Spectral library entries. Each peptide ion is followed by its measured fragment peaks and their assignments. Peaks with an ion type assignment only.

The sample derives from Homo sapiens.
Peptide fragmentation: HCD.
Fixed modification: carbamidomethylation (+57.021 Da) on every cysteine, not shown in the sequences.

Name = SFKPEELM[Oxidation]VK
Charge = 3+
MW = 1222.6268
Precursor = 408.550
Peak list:
120.081 ... 0.41 "Imm-F"
129.103 ... 0.36 "y1-H2O"
147.113 ... 0.06 "y1"
207.113 ... 0.70 "a2"
235.109 ... 0.12 "b2"
246.181 ... 0.06 "y2"
276.171 ... 0.16 "int. FK"
329.220 ... 0.04 "y3-CH4SO"
359.677 ... 0.04 "b6^2+"
387.219 ... 0.05 "precursor-CH4SO^3+"
393.216 ... 0.07 "y3"
402.546 ... 0.04 "precursor-H2O^3+"
416.212 ... 0.27 "b7^2+"
431.226 ... 0.15 "y7^2+"
463.274 ... 0.05 "y8-CH4SO^2+"
484.242 ... 0.04 "int. KPEE"
486.762 ... 0.12 "y8-NH3^2+"
495.271 ... 1.00 "y8^2+"
506.301 ... 0.14 "y4"
568.806 ... 0.30 "y9^2+"
589.291 ... 0.05 "b5"
635.339 ... 0.07 "y5"
843.429 ... 0.06 "y7-H2O"
861.444 ... 0.25 "y7"
//
How sure: secure, 99%

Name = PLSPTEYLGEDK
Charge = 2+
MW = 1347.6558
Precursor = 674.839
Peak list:
129.103 ... 0.09 "y1-H2O"
130.087 ... 0.05 "y1-NH3"
136.076 ... 0.06 "Imm-Y"
147.113 ... 0.10 "y1"
173.129 ... 0.04 "int. LS-CO"
183.150 ... 0.91 "a2"
185.093 ... 0.05 "int. SP"
201.125 ... 0.10 "int. LS"
203.104 ... 0.12 "int. TE-CO"
211.145 ... 0.60 "b2"
231.098 ... 0.17 "int. TE"
262.141 ... 0.12 "y2"
280.167 ... 0.06 "b3-H2O"
298.177 ... 0.45 "b3"
310.142 ... 0.04 "int. PTE-H2O"
328.151 ... 0.05 "int. PTE"
415.184 ... 0.04 "int. SPTE"
448.206 ... 0.24 "y4"
463.220 ... 0.03 "int. EYLG"
491.215 ... 0.05 "int. PTEY"
526.254 ... 0.19 "y9^2+"
560.763 ... 0.21 "y10-H2O^2+"
561.287 ... 0.20 "y5"
569.768 ... 0.11 "y10^2+"
665.835 ... 0.10 "precursor-H2O^2+"
724.354 ... 0.20 "y6"
853.397 ... 0.10 "y7"
954.447 ... 0.16 "y8"
1051.499 ... 0.87 "y9"
1120.525 ... 0.08 "y10-H2O"
1138.532 ... 1.00 "y10"
1251.615 ... 0.19 "y11"
//
How sure: secure, 99%

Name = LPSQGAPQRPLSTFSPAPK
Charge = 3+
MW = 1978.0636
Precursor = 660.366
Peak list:
129.103 ... 0.13 "y1-H2O"
147.113 ... 0.08 "y1"
183.150 ... 0.45 "a2"
211.145 ... 0.43 "b2"
216.100 ... 0.08 "int. SQ"
226.156 ... 0.14 "y2-H2O"
244.167 ... 1.00 "y2"
280.163 ... 0.09 "b3-H2O"
298.177 ... 0.11 "b3"
313.152 ... 0.10 "int. PSQ"
412.258 ... 0.21 "y4"
426.236 ... 0.12 "b4"
713.394 ... 0.44 "y13^2+"
748.915 ... 0.14 "y14^2+"
777.422 ... 0.19 "y15^2+"
884.983 ... 0.54 "y17^2+"
1044.584 ... 0.15 "y10"
//
How sure: secure, 99%

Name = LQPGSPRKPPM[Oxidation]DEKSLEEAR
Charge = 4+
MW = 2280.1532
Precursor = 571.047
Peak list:
201.124 ... 0.03 "int. SL"
214.153 ... 0.02 "a2"
225.124 ... 0.08 "b2-NH3"
242.149 ... 0.16 "b2"
246.155 ... 0.07 "y2"
504.240 ... 0.03 "y4"
510.759 ... 0.09 "y18^4+"
511.009 ... 0.09 "y18^4+ isotope"
538.760 ... 0.02 "y9^2+"
617.329 ... 0.03 "y5"
629.318 ... 0.02 "y16^3+"
648.326 ... 0.03 "y17^3+"
680.677 ... 1.00 "y18^3+"
704.358 ... 0.12 "y6"
709.327 ... 0.02 "y12^2+"
832.455 ... 0.03 "y7"
//
How sure: secure, 99%

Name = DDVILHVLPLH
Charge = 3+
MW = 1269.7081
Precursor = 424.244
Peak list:
110.072 ... 0.65 "Imm-H"
156.077 ... 1.00 "y1"
183.150 ... 0.03 "int. LP-CO"
185.165 ... 0.18 "int. VI-CO"
187.108 ... 0.04 "int. DV-CO"
203.067 ... 0.28 "a2"
209.140 ... 0.04 "int. HV-CO"
211.144 ... 0.03 "int. LP"
213.160 ... 0.09 "int. VI"
215.103 ... 0.03 "int. DV"
231.061 ... 0.26 "b2"
237.134 ... 0.10 "int. HV"
251.151 ... 0.22 "y2-H2O"
269.162 ... 0.09 "y2"
350.217 ... 0.21 "int. LHV"
358.216 ... 0.48 "y6^2+"
364.234 ... 0.12 "int. ILH"
366.214 ... 0.47 "y3"
414.760 ... 0.23 "y7^2+"
463.307 ... 0.16 "int. VILH"
471.301 ... 0.12 "y8^2+"
479.299 ... 0.24 "y4"
520.835 ... 0.04 "y9^2+"
578.367 ... 0.15 "y5"
715.423 ... 0.11 "y6"
//
How sure: secure, 99%

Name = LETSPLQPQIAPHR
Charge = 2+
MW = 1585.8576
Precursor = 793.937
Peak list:
110.071 ... 0.02 "Imm-H"
175.119 ... 0.11 "y1"
183.149 ... 0.04 "int. PL-CO"
211.144 ... 0.05 "int. PL"
215.139 ... 0.10 "a2"
243.134 ... 0.15 "b2"
339.203 ... 0.21 "int. PLQ"
409.230 ... 0.21 "y3"
413.203 ... 0.05 "b4-H2O"
426.238 ... 0.04 "int. SPLQ"
480.268 ... 0.18 "y4"
578.832 ... 0.05 "y10^2+"
593.351 ... 0.03 "y5"
672.866 ... 0.03 "y12^2+"
801.433 ... 0.05 "y7-NH3"
818.462 ... 1.00 "y7"
929.505 ... 0.05 "y8-NH3"
946.524 ... 0.06 "y8"
1156.667 ... 0.34 "y10"
1344.755 ... 0.06 "y12"
//
How sure: secure, 99%